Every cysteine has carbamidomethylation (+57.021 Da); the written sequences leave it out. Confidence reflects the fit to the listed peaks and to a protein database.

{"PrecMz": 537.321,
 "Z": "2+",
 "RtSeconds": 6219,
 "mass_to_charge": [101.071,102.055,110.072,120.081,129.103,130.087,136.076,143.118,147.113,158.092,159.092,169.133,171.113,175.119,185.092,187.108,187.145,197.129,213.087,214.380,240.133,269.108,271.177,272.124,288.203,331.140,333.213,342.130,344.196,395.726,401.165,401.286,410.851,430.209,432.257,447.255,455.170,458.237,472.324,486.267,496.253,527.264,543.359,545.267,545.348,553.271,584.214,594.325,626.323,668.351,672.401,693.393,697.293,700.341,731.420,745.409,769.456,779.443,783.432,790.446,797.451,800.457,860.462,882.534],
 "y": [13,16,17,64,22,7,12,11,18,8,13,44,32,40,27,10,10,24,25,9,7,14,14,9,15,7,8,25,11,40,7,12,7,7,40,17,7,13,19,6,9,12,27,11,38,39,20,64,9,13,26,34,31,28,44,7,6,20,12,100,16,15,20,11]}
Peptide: LGLPVFNSVK (confidence 99%)
Modified residues: none | Elemental formula: C51H84N12O13 | Calculated mass: 1072.6281 Da | Intensity explained: 34% | Bond coverage: 7 of 9 | Precursor neutral mass: 1072.627 Da | Termini: one end was not made by the enzyme | Order taken from the database: L1-G2, S8-V9
Marked peaks: 120.081 F immonium | 129.103 y1-H2O+ | 130.087 y1-NH3+ | 143.118 a2+ | 147.113 y1+ | 171.113 b2+ | 333.213 y3+ | 344.196 internal-PVF | 395.726 y7++ | 447.255 y4+ | 458.237 internal-PVFN | 545.267 internal-PVFNS | 594.325 y5+ | 693.393 y6+ | 790.446 y7+

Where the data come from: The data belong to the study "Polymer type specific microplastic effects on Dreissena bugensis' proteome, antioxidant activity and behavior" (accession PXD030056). Sample: Dreissena rostriformis bugensis. Recorded for this sample: material: digestive gland. The peptides come from proteins digested with trypsin. These spectra were measured on Q Exactive HF-X.